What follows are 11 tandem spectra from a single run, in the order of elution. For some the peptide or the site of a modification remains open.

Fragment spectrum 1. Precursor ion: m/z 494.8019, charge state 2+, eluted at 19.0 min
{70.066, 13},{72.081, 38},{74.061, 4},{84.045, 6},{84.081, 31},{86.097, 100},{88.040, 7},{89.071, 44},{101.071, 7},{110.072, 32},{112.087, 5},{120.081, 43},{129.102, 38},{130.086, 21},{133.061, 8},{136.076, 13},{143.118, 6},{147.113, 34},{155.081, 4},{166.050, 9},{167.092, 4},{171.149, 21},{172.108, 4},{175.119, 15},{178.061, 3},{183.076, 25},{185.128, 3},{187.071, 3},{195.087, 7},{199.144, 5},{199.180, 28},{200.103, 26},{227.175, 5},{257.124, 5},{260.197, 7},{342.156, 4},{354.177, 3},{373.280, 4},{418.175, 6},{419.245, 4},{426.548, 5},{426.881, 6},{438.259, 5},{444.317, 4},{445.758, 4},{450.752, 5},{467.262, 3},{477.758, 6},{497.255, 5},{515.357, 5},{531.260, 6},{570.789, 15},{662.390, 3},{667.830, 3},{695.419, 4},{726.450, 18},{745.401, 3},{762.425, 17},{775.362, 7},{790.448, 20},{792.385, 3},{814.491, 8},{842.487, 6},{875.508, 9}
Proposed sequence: LLGRPTGFK
Reliability: 60%
Runners-up: something else [40%]
Neutral mass: 987.589 Da
Fragment matches:
70.066  Imm-P
74.061  Imm-T
84.081  Imm-K-NH3
86.097  Imm-L/I
112.087  Imm-R-NH3
120.081  Imm-F
129.102  y1-H2O
130.086  y1-NH3
147.113  y1
199.180  a2
227.175  b2
438.259  y8²⁺
695.419  b7
745.401  y7-NH3
762.425  y7
814.491  a8
842.487  b8
875.508  y8

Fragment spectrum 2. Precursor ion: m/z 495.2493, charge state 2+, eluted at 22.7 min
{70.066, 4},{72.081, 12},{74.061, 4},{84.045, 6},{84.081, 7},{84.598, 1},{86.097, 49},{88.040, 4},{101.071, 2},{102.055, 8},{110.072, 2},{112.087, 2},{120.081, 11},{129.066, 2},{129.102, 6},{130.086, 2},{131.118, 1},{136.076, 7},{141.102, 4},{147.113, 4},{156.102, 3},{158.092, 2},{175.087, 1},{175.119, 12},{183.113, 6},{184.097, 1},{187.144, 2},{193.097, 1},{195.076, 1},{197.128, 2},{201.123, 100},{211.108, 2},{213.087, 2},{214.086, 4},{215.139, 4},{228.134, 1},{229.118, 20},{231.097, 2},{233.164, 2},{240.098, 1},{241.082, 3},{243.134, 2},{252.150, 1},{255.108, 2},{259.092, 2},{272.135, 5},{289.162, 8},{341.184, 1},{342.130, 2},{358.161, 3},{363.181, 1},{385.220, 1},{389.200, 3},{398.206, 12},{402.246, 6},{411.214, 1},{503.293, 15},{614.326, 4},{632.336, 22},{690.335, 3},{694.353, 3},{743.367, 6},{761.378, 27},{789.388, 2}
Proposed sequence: DLEETLNR
Reliability: 95%
Runners-up: none in contention
Share of listed intensity explained: 73%; Neutral mass: 988.484 Da
Fragment matches:
74.061  Imm-T
84.045  Imm-E-H2O
86.097  Imm-L/I
88.040  a1
102.055  Imm-E
112.087  Imm-R-NH3
158.092  y1-NH3
175.119  y1
187.144  internal TL-CO
197.128  internal TL-H2O
201.123  a2
211.108  b2-H2O
213.087  internal ET-H2O
215.139  internal TL
228.134  internal LN
229.118  b2
231.097  internal ET
241.082  internal EE-H2O
243.134  internal LE
252.150  y4²⁺
259.092  internal EE
272.135  y2-NH3
289.162  y2
358.161  b3
385.220  y3-NH3
402.246  y3
503.293  y4
614.326  y5-H2O
632.336  y5
743.367  y6-H2O
761.378  y6

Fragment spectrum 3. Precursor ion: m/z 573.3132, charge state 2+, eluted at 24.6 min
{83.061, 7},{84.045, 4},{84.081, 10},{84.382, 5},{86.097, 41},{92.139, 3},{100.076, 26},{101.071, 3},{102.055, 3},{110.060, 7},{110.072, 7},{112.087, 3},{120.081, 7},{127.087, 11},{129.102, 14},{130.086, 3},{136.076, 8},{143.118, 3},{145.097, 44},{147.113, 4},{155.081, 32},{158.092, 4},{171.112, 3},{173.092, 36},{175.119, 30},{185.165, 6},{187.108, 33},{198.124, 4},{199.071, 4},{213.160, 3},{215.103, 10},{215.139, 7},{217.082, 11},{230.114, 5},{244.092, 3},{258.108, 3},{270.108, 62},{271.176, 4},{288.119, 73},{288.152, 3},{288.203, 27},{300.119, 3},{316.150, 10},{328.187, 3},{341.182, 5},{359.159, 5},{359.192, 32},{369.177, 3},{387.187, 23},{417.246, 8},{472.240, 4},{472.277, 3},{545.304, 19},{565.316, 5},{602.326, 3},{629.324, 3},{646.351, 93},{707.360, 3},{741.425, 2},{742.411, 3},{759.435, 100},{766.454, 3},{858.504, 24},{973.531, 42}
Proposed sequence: GTEVLQTELR
Reliability: 35%
Runners-up: GTEVQLTELR [35%]; something else [30%]
The order of two neighbouring residues is in doubt.
Neutral mass: 1144.612 Da
Fragment matches for the first candidate:
84.045  Imm-E-H2O
86.097  Imm-L/I
101.071  Imm-Q
102.055  Imm-E
112.087  Imm-R-NH3
158.092  y1-NH3
175.119  y1
185.165  internal VL-CO
213.160  internal VL
230.114  internal QT
270.108  b3-H2O
271.176  y2-NH3
288.119  b3
288.203  y2
359.159  internal QTE
359.192  a4
369.177  b4-H2O
387.187  b4
417.246  y3
472.240  internal LQTE
629.324  y5-NH3
646.351  y5
741.425  y6-H2O
742.411  y6-NH3
759.435  y6
858.504  y7

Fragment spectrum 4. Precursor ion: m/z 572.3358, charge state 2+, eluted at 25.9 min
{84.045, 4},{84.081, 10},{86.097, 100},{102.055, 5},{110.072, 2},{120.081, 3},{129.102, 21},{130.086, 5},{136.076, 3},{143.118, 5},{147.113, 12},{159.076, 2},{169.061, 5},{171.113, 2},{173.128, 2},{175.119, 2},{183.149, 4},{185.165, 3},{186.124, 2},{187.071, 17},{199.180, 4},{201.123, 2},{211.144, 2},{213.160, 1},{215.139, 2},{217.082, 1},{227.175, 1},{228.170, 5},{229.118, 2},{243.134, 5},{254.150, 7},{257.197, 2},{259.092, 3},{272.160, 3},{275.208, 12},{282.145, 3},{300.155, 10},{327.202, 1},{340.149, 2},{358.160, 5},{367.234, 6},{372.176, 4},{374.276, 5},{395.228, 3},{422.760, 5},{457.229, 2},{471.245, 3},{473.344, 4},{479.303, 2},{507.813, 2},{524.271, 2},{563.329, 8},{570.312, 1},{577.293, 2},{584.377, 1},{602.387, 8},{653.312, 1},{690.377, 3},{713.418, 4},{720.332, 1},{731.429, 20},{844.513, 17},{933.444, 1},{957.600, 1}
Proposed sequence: EGLLKWIER
Reliability: 40%
Runners-up: something else [60%]
Neutral mass: 1142.657 Da
Fragment matches:
84.045  Imm-E-H2O
84.081  Imm-K-NH3
86.097  Imm-L/I
102.055  a1
143.118  internal GL-CO
159.076  a2
169.061  b2-H2O
171.113  internal GL
175.119  y1
187.071  b2
272.160  a3
282.145  b3-H2O
300.155  b3
395.228  b4-H2O
422.760  y6²⁺
479.303  y7²⁺
507.813  y8²⁺
563.329  parent-H2O²⁺
713.418  y5-H2O
731.429  y5
844.513  y6
957.600  y7

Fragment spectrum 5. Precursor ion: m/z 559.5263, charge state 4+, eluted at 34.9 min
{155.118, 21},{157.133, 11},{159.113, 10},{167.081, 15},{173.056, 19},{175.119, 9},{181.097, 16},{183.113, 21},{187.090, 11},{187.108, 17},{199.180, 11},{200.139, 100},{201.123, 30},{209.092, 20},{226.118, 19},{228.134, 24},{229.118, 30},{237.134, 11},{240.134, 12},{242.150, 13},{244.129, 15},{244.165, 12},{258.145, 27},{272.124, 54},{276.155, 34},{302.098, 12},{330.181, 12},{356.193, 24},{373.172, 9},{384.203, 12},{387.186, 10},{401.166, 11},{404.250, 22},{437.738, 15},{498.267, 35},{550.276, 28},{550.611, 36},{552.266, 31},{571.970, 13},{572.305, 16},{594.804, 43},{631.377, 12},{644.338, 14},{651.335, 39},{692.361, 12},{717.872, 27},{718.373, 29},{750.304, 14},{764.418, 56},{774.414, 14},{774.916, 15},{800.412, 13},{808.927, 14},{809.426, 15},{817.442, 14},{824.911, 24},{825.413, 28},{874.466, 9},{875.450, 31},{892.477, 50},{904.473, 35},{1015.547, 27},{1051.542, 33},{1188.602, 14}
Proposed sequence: GDVEPC[+57.0215]IFVHFSTDNIKEK
Reliability: 90%
Runners-up: none in contention
Share of listed intensity explained: 14%; Neutral mass: 2234.076 Da
Fragment matches:
173.056  b2
244.129  a3
258.145  y2-H2O
272.124  b3
276.155  y2
373.172  a4
401.166  b4
404.250  y3
631.377  y5
Probable co-eluting peptide: NLQIVFEEK/2 at m/z 560.31, with b2 228.134, b3 356.193, y4 552.266, y5 651.335, y6 764.418, y7 892.477

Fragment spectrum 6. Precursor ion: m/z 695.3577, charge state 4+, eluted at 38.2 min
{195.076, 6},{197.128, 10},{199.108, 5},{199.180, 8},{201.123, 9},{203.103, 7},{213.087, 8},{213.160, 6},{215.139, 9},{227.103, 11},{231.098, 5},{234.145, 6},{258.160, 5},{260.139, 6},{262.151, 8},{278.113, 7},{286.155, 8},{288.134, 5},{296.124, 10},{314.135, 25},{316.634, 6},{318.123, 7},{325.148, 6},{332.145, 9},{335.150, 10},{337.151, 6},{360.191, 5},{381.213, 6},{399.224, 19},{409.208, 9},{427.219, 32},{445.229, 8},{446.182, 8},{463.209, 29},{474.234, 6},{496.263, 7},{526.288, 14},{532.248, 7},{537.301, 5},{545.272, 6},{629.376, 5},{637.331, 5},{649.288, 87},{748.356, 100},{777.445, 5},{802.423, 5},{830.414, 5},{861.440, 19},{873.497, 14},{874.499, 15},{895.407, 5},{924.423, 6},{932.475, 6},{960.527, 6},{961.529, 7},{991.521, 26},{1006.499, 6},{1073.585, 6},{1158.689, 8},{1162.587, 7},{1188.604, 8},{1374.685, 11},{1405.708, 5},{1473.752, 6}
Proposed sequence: ETTVVWDKNTGKPIYNAIVWQC[+57.0215]R
Reliability: 90%
Runners-up: none in contention
Share of listed intensity explained: 49%; Neutral mass: 2777.402 Da
Fragment matches:
201.123  internal TV
203.103  a2
213.087  b2-H2O
213.160  internal IV
231.098  b2
258.160  internal VW-CO
278.113  internal YN
286.155  internal VW
314.135  b3-H2O
316.634  y4-NH3²⁺
318.123  y2-NH3
325.148  y4²⁺
332.145  b3
335.150  y2
446.182  y3-NH3
463.209  y3
649.288  y4
748.356  y5
861.440  y6
932.475  y7

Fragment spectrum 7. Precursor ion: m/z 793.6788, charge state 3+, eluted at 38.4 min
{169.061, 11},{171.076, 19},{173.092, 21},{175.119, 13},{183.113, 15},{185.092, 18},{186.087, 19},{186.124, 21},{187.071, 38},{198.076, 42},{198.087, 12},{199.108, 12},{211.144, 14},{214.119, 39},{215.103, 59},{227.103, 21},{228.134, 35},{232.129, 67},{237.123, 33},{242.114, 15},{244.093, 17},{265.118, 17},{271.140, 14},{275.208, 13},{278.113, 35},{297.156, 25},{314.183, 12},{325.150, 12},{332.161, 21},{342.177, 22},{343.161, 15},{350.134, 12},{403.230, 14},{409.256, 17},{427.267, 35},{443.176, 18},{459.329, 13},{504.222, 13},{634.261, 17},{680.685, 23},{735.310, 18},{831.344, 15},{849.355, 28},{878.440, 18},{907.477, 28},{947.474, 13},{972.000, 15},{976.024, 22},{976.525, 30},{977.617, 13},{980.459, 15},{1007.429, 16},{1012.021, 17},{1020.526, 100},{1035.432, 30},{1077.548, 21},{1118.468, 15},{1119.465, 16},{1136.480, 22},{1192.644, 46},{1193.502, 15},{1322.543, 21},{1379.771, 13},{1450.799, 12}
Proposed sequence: no reliable match
Neutral mass: 2378.015 Da

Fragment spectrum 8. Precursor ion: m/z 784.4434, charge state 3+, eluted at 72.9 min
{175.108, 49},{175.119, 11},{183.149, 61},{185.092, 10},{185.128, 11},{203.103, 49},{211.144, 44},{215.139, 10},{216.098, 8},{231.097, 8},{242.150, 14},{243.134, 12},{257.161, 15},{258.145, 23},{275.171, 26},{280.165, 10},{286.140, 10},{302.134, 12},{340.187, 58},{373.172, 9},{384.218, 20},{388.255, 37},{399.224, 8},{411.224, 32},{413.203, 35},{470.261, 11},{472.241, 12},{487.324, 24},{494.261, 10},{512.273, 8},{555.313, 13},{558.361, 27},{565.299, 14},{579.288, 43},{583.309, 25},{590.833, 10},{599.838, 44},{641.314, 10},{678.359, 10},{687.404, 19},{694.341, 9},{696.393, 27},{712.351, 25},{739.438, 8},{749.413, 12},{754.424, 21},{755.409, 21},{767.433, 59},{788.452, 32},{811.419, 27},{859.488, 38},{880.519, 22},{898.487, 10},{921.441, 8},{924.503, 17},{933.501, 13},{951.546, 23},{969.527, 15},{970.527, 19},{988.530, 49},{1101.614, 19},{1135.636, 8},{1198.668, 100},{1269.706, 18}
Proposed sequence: no peptide assigned
Neutral mass: 2350.308 Da

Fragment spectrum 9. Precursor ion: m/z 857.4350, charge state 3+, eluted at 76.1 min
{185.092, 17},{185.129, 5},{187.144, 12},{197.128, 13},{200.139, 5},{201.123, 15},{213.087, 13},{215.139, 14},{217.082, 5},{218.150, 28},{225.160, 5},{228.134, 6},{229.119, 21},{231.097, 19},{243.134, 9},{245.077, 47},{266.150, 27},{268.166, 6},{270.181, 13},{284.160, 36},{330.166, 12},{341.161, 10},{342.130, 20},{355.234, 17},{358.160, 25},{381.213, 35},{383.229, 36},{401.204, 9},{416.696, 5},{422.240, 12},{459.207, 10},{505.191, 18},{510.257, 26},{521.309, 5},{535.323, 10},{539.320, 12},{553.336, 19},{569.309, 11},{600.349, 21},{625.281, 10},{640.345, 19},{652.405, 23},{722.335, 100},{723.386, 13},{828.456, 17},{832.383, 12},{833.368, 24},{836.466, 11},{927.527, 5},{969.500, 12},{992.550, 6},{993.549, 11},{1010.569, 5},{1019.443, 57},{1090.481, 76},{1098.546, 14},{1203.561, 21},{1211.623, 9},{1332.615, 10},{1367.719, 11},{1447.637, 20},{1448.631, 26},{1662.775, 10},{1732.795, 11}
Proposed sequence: not identified
Neutral mass: 2569.283 Da

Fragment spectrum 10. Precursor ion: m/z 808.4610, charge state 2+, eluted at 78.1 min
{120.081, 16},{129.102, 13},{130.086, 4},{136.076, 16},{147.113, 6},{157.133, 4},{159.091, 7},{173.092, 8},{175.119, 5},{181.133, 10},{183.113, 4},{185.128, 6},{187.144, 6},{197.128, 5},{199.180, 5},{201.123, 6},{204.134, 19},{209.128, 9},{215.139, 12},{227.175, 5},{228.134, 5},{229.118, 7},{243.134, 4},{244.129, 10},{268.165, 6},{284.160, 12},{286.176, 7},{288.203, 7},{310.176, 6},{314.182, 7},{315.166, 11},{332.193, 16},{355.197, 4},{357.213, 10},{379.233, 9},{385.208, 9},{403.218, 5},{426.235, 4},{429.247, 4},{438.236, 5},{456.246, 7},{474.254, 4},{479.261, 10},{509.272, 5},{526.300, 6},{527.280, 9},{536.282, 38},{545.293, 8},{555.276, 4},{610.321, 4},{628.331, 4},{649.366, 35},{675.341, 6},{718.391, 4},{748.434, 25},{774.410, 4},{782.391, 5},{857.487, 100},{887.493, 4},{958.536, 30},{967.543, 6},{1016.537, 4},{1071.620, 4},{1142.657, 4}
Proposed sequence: no peptide assigned
Neutral mass: 1614.907 Da

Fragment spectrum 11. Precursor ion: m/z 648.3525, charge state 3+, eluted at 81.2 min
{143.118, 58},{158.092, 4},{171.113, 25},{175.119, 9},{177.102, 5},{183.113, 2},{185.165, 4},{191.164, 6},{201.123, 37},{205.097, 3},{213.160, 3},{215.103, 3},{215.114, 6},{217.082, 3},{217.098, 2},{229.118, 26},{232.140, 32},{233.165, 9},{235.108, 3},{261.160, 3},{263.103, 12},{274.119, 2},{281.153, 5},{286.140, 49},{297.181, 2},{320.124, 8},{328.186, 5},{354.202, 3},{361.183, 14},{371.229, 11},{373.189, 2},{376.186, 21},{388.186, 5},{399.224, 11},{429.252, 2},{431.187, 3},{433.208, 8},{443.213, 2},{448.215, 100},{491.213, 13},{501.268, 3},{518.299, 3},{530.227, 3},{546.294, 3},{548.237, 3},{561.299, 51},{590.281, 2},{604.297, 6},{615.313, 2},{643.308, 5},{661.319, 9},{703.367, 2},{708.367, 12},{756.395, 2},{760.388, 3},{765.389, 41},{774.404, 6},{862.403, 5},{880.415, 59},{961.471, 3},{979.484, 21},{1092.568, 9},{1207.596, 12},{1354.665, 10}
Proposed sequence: none found
Neutral mass: 1942.036 Da

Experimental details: Proteins were cut into peptides with trypsin. Setup: Q Exactive, HCD.